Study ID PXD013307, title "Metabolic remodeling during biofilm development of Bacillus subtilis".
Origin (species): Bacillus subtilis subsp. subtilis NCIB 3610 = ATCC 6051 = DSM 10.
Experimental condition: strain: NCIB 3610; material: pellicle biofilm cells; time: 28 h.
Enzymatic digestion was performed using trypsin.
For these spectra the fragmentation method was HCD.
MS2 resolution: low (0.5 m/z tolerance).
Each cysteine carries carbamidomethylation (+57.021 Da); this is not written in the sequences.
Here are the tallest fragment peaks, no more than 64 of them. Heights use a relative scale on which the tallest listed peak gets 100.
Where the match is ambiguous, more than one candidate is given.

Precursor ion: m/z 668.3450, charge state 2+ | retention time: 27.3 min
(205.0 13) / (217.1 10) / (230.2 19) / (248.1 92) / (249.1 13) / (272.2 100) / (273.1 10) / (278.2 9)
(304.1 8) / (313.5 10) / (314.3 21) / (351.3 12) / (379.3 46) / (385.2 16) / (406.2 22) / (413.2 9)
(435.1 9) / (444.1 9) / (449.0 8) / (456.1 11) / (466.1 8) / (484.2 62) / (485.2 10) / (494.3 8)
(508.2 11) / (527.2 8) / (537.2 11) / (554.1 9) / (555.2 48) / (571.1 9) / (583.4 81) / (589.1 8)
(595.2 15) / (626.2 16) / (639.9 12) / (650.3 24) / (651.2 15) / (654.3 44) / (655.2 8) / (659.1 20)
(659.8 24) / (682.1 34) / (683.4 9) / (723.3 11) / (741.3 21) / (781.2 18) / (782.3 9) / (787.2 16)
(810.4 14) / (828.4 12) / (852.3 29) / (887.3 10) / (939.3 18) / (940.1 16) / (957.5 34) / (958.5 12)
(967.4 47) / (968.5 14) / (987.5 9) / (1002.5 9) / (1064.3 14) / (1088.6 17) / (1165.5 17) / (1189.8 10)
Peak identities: 248.1 (y2); 379.3 (y3); 508.2 (y4); 595.2 (y5); 682.1 (y6); 781.2 (y7); 852.3 (y8); 967.4 (y9); 1165.5 (y10); 583.4 (y10²⁺); 639.9 (y11²⁺); 484.2 (b4); 555.2 (b5); 654.3 (b6); 741.3 (b7); 828.4 (b8); 957.5 (b9); 1088.6 (b10); 537.2 (b5-H2O); 723.3 (b7-H2O); 810.4 (b8-H2O); 939.3 (b9-H2O); 456.1 (a4); 527.2 (a5); 659.1 (precursor-H2O²⁺); 485.2 (b4 M+1); 655.2 (b6 M+1); 782.3 (y7 M+1); 958.5 (b9 M+1); 968.5 (y9 M+1)
Best candidate: GIK[Butyryl]DAVSSEMTK
How sure: 0.90
Chemical formula: C56H98N14O21S
Intensity explained: 61%
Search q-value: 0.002
Protein match: 5-methyltetrahydropteroyltriglutamate--homocysteine methyltransferase (metE, P80877)
Location: 101-112
Order not shown by the fragments: T11-K12